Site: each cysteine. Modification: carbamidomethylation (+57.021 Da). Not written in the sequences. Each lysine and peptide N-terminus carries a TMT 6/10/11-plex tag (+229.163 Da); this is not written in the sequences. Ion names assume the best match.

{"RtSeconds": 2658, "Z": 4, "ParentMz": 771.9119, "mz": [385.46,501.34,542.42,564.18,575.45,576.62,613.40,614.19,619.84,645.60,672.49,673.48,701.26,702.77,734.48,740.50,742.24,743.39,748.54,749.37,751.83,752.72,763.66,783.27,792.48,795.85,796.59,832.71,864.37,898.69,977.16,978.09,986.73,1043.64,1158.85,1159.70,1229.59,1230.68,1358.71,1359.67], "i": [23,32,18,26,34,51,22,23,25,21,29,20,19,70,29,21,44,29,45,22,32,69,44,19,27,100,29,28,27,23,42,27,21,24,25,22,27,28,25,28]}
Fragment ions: 575.45 -> y3 | 672.49 -> y4 | 385.46 -> y5++ | 564.18 -> y6++ | 645.60 -> y7++ | 702.77 -> y8++ | 795.85 -> y10++ | 864.37 -> y11++ | 576.62 -> y11+++ | 542.42 -> b3 | 613.40 -> b4 | 742.24 -> b5 | 1229.59 -> b9 | 1358.71 -> b10 | 748.54 -> b11++ | 898.69 -> b14++ | 1158.85 -> b16++ | 977.16 -> y13-H2O++ | 832.71 -> b13-H2O++
Sequence: QIAAENEEDEHSVNYKPPAQK, 99%
Molecular formula: C126[13C]12H217N32[15N]3O44; Calculated mass: 3083.6132 Da; Protein match: Rho GDP-dissociation inhibitor 1 (ARHGDIA, P52565); Termini: one end was not made by the enzyme; Stretches of unproven order: Q1-A3, N6-D9, S12-V13, A19-K21

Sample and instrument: Taxon: Homo sapiens. The protease here was trypsin. For these measurements the instrument was Orbitrap Fusion Lumos and fragmentation was done by CID. MS2 resolution: low (0.5 m/z tolerance).